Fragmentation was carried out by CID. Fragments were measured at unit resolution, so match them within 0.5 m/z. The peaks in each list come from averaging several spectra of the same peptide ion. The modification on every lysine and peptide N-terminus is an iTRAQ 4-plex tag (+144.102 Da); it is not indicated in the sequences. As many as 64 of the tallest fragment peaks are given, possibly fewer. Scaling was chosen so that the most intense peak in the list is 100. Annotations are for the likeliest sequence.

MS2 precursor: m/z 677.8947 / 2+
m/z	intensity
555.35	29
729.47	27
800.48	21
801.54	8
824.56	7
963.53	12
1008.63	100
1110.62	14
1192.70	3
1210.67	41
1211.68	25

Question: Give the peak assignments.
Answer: y8+ 1008.63, y3+ 555.35, b6+ 729.47, b7+ 800.48, b8+ 963.53, b7+ isotope 801.54, y6+ 824.56

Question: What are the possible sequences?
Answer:
#1 TTPSVVAYTK: 99%

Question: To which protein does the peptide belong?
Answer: Heat shock 70 kDa protein 7, chloroplastic (HSP70-7, Q9LTX9), residues 111 to 120; number of other genes with the same peptide: 1.